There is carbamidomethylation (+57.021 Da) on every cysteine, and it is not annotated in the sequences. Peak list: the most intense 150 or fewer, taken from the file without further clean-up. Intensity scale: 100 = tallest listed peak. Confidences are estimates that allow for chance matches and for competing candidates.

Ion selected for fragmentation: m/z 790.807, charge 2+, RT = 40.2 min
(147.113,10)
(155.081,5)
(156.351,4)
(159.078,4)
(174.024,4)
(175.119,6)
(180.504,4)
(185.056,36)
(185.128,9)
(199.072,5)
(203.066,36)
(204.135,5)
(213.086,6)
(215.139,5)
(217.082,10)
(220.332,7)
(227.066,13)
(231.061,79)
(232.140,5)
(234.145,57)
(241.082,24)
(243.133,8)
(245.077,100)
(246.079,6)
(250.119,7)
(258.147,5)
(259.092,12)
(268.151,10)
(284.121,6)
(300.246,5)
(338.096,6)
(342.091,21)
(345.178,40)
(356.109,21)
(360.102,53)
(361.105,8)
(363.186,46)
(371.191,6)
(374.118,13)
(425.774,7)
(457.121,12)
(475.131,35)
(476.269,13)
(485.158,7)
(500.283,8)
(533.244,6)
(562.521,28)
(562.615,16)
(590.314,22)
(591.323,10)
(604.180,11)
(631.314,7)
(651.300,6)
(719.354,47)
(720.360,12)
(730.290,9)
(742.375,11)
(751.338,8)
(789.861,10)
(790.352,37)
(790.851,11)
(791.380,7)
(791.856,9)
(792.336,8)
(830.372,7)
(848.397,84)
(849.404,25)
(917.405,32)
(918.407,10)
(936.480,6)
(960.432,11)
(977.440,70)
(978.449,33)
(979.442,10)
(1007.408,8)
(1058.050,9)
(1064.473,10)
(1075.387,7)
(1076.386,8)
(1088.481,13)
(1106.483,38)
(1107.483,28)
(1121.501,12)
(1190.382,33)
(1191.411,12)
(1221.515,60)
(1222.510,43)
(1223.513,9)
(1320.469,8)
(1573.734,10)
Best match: DDEDEEEENIESK, probability 99%
Chemical formula: C61H93N15O34 | Intensity explained: 68% | Protein's organism: Homo sapiens | Precursor neutral mass: 1579.599 Da
Ion assignments: 147.11 [y1], 199.07 [int. ES-H2O], 203.07 [a2], 215.14 [int. IE-CO], 217.08 [int. ES], 227.07 [int. DE-H2O], 231.06 [b2], 234.15 [y2], 241.08 [int. EE-H2O], 243.13 [int. IE], 245.08 [int. DE], 246.08 [int. DE M+1], 259.09 [int. EE], 342.09 [b3-H2O], 345.18 [y3-H2O], 356.11 [int. EDE-H2O], 360.10 [b3], 361.11 [b3 M+1], 363.19 [y3], 374.12 [int. EDE], 457.12 [b4-H2O], 475.13 [b4], 476.27 [y4], 590.31 [y5], 604.18 [b5], 719.35 [y6], 720.36 [y6 M+1], 848.40 [y7], 849.40 [y7 M+1], 977.44 [y8], 978.45 [y8 M+1], 1088.48 [y9-H2O], 1106.48 [y9], 1107.48 [y9 M+1], 1221.52 [y10], 1222.51 [y10 M+1], 1223.51 [y10 M+2]

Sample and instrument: The material is from Homo sapiens. The sample: strain: NB4; material: cells; medium: RPMI-1640; method: label-free nanoLC-MS/MS, Q Exactive, Top10 HCD. The method of fragmentation was HCD.